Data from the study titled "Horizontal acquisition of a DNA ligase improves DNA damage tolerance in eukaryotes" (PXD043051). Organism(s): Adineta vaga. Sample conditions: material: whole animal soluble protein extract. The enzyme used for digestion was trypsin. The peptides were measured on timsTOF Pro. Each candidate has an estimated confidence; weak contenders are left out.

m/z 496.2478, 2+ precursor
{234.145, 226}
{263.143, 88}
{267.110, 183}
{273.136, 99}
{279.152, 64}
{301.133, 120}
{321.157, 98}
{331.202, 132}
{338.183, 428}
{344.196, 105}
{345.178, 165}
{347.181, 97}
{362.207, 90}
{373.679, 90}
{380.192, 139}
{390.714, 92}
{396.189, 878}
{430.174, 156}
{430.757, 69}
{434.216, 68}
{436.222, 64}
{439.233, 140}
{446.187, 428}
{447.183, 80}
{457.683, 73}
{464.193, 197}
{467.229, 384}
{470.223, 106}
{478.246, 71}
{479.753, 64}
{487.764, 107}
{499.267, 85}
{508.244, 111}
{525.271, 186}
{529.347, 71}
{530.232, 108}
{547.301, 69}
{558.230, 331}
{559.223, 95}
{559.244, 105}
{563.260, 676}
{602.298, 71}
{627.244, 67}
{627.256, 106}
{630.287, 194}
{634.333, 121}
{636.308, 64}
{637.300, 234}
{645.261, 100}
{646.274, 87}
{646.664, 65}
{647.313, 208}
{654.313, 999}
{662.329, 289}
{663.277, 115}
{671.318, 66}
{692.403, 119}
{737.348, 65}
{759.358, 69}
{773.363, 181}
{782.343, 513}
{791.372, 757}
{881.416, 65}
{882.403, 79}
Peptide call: SLHEYQSK, probability 99%
Formula: C43H66N12O15
Calculated mass: 990.4771 Da
Share of listed intensity explained: 50%
Bond coverage: 5 of 7
Measured neutral mass: 990.481 Da
Peptide ends: one end was not made by the enzyme
Stretches of unproven order: S1-L2, S7-K8
Fragment annotation: 234.145 y2; 362.207 y3; 525.271 y4; 654.313 y5; 791.372 y6; 396.189 y6++; 338.183 b3; 467.229 b4; 630.287 b5; 344.196 y3-H2O; 345.178 y3-NH3; 508.244 y4-NH3; 636.308 y5-H2O; 773.363 y6-H2O; 439.233 a4; 602.298 a5; 267.110 int. HE; 380.192 int. LHE; 430.174 int. HEY; 558.230 int. HEYQ